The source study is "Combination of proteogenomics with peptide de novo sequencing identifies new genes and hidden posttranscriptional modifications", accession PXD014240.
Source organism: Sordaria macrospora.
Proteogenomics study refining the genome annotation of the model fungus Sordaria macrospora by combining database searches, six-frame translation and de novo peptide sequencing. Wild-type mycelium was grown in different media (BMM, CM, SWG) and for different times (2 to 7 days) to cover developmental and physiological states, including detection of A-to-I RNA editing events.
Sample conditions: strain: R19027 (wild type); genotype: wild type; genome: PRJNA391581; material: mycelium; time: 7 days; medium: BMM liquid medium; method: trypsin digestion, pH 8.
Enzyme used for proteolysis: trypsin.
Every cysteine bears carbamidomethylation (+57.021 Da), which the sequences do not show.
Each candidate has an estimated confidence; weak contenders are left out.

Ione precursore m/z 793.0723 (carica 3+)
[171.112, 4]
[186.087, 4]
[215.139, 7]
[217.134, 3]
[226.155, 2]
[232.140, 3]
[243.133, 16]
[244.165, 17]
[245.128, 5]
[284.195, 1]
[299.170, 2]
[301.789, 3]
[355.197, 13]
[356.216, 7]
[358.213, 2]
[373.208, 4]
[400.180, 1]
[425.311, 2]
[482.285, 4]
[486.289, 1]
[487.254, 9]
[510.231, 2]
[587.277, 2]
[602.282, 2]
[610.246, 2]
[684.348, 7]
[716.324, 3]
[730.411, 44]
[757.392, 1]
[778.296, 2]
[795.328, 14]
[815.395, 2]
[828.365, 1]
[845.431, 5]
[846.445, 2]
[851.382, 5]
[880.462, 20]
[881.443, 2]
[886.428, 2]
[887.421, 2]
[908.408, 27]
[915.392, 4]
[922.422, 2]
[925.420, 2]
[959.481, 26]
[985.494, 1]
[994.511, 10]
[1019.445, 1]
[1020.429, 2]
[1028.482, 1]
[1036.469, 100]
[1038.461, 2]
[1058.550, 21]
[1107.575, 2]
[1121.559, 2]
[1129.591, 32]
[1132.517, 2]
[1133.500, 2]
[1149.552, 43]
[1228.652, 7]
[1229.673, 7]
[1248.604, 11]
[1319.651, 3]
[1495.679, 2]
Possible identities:
  NAIEHDDIQIVAVNDPFIEPK - firm, 99%
PTMs: none
Molecular formula: C106H165N27O35
Calculated monoisotopic mass: 2376.1961 Da
Precursor error: -0.4 ppm
Explained intensity: 78%
Cleavages seen: 14 of 20
Source protein: Glyceraldehyde-3-phosphate dehydrogenase (GPD, Q8WZN0)
Position in protein: 20-40
Organism: Sordaria macrospora
Neutral mass: 2376.195 Da
Ion assignments:
  171.112 int VA
  186.087 b2+
  215.139 int IE-CO
  217.134 int PF-CO
  226.155 y2-H2O+
  243.133 int IE
  244.165 y2+
  245.128 int PF
  284.195 int IVA
  299.170 b3+
  355.197 y3-H2O+
  358.213 int PFI
  373.208 y3+
  400.180 int AVND
  486.289 y4+
  487.254 int PFIE
  730.411 y6+
  778.296 b7-NH3+
  795.328 b7+
  815.395 b15-H2O++
  845.431 y7+
  908.408 b8+
  959.481 y8+
  1019.445 b9-NH3+
  1036.469 b9+
  1058.550 y9+
  1121.559 a10+
  1129.591 y10+
  1132.517 b10-NH3+
  1149.552 b10+
  1228.652 y11+
  1319.651 b12+